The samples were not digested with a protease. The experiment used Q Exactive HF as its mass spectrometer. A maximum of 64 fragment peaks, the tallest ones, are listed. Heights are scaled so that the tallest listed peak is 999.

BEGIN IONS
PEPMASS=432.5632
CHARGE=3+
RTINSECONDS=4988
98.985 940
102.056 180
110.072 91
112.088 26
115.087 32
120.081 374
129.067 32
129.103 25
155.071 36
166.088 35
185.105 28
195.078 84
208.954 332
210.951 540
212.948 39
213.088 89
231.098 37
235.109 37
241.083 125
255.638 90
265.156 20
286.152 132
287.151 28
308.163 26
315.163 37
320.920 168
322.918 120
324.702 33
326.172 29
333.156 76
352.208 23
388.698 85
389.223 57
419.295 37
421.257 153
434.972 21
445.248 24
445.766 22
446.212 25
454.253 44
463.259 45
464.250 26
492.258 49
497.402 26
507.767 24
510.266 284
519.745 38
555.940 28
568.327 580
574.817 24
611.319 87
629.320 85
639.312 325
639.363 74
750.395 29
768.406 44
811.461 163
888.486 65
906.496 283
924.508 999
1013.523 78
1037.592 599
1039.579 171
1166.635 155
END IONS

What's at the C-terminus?
That is phenylalanine (F).

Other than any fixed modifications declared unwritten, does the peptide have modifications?
Nope.

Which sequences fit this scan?
EEIREAFRVF [firm]

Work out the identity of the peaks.
166.088 [y1] | 265.156 [y2] | 421.257 [y3] | 568.327 [y4] | 639.363 [y5] | 768.406 [y6] | 924.508 [y7] | 1037.592 [y8] | 1166.635 [y9] | 750.395 [y6-H2O] | 906.496 [y7-H2O] | 574.817 [y9-H2O++] | 241.083 [b2-H2O] | 510.266 [b4-H2O] | 255.638 [b4-H2O++] | 639.312 [b5-H2O] | 1013.523 [b8-H2O] | 102.056 [a1] | 231.098 [a2] | 286.152 [internal RE] | 112.088 [imm R-NH3] | 120.081 [imm F]